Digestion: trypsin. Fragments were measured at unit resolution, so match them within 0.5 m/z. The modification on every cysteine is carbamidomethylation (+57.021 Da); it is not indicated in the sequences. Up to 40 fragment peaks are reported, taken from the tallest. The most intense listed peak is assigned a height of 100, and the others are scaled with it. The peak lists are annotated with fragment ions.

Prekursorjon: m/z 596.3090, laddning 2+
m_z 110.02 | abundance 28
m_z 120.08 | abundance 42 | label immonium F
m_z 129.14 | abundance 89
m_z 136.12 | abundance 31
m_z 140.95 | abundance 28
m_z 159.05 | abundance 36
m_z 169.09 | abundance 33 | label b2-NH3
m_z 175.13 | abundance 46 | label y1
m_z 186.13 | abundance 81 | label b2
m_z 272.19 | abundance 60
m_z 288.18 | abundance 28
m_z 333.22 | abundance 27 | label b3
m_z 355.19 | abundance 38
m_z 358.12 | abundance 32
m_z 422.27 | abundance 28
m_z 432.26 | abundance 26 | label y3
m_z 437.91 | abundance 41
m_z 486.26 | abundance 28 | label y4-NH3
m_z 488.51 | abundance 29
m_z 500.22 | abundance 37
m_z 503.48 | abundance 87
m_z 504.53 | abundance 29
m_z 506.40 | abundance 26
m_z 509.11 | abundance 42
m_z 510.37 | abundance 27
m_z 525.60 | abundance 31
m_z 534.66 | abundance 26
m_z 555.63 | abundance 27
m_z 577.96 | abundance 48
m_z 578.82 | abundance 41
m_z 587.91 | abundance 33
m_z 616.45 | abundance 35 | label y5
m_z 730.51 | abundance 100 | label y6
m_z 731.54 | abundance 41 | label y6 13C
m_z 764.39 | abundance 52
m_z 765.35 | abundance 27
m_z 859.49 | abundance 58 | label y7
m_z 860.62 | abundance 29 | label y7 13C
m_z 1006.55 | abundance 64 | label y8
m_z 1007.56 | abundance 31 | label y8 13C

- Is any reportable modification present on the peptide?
  The answer is no.

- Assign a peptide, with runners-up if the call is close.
  - ANFENLAKER 0.99

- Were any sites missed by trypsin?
  The sequence shows 1: after K8.

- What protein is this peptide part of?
  Src substrate cortactin (Cttn, Q60598), residues 352 to 361.